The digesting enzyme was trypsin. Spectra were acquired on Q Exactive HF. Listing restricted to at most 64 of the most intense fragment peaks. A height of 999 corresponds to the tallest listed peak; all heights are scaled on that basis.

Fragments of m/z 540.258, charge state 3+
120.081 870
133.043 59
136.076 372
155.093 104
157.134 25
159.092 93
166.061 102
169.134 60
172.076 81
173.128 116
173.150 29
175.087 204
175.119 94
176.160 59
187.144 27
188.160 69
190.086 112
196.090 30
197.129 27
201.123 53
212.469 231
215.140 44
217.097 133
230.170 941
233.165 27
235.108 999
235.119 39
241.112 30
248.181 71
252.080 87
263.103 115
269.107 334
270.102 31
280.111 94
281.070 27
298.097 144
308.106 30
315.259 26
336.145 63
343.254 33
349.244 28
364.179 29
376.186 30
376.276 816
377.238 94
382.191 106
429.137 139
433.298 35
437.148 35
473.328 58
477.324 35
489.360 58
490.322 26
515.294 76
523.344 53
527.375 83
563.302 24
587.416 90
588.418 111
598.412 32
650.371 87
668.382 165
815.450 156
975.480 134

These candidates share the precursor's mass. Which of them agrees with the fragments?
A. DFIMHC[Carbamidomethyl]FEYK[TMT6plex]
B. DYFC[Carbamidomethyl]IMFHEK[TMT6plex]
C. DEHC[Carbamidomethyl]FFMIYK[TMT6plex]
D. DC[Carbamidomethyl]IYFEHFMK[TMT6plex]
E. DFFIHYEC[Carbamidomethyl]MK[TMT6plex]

Option A.

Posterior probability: 99%
Explained peaks:
120.081 → immonium F
133.043 → immonium C(cam)
136.076 → immonium Y
230.170 → whole tag
235.108 → a2
241.112 → int. MH-CO
263.103 → b2
269.107 → int. MH
270.102 → int. HC[Carbamidomethyl]-CO
280.111 → int. C[Carbamidomethyl]F-CO
298.097 → int. HC[Carbamidomethyl]
308.106 → int. C[Carbamidomethyl]F
376.186 → b3
376.276 → y1
382.191 → int. IMH
429.137 → int. MHC[Carbamidomethyl]
437.148 → int. C[Carbamidomethyl]FE
650.371 → y3-H2O
668.382 → y3
815.450 → y4
975.480 → y5